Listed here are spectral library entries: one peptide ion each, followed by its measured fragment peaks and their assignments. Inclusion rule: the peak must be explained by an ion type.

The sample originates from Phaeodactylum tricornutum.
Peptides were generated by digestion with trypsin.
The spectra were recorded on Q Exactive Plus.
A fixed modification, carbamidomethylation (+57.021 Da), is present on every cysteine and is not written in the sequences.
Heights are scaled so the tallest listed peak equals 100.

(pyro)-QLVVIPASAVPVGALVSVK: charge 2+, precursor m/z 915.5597
129.101 4 y1-H2O
141.102 5 int PA-CO
147.112 5 y1
169.096 7 int PA
211.143 4 int IP
228.132 5 int VGA
242.150 5 int GAL
256.128 6 int PAS
296.195 16 a3
324.190 100 b3
327.164 26 int PASA
395.264 59 a4
423.259 100 b4
426.234 25 int PASAV
438.269 14 int PVGAL
536.339 6 b5
537.336 18 int PVGALV
673.421 6 y7
869.544 86 y9
968.608 13 y10
1039.648 5 y11
1126.674 5 y12
1294.769 96 y14
Confidence: secure

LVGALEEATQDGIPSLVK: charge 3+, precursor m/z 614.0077
129.102 10 y1-H2O
130.086 7 y1-NH3
147.112 13 y1
155.081 4 int AT-H2O
157.097 4 int VG
167.081 8 int PS-H2O
173.092 3 int AT
185.092 9 int PS
185.164 54 a2
201.123 6 int SL
212.102 4 int TQ-H2O
213.159 18 b2
215.138 5 y4-NH3++
228.134 6 int VGA
230.113 8 int TQ
242.149 10 int GAL
243.133 12 int LE
244.092 6 int QD
246.180 11 y2
259.091 4 int EE
270.180 11 b3
272.178 7 y5++
280.165 16 int IPS-H2O
298.175 25 int IPS
313.222 6 a4
330.128 4 int EEA
341.217 9 b4
345.140 4 int TQD
359.265 6 y3
371.192 6 int GALE
372.175 5 int LEE
397.246 15 int PSLV
446.297 8 y4
454.305 3 b5
469.768 5 y9-H2O++
470.268 5 y9-H2O++ isotope
525.339 5 y5-H2O
543.349 100 y5
583.350 4 b6
694.375 8 b7-H2O
712.385 10 b7
713.459 19 y7
828.481 24 y8
884.470 4 b9
939.513 9 y9-NH3
956.542 5 y9
1057.589 3 y10
Confidence: secure